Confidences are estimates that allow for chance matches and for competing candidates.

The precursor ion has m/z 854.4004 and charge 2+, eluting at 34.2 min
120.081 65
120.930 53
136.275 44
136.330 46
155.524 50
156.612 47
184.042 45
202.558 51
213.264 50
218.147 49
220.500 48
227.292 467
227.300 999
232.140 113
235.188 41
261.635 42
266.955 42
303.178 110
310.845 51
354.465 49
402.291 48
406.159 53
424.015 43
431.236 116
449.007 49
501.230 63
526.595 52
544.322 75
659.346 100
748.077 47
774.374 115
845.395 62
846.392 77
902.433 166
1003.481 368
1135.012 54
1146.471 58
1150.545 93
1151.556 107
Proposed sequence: LSDGQGFTQDDIQAGR, very high
Modifications: none
Elemental formula: C70H110N22O28
Calculated monoisotopic mass: 1706.7860 Da
Precursor mass error: +0.1 ppm
Backbone bonds with an ion: 10 of 15
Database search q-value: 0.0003
Taxon: Homo sapiens
Neutral mass: 1706.786 Da
Fragment annotation: 120.081 imm. F, 232.140 y(2), 303.178 y(3), 431.236 y(4), 501.230 b(5), 544.322 y(5), 659.346 y(6), 774.374 y(7), 845.395 precursor-H2O²⁺, 902.433 y(8), 1003.481 y(9), 1146.471 b(11)-H2O, 1150.545 y(10), 1151.556 y(10) 13C

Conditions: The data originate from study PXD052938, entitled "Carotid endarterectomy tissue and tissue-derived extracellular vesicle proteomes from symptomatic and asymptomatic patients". The biological material was derived from Homo sapiens. Proteolysis: trypsin. Acquisition details: instrument Orbitrap Exploris 480, fragmentation HCD.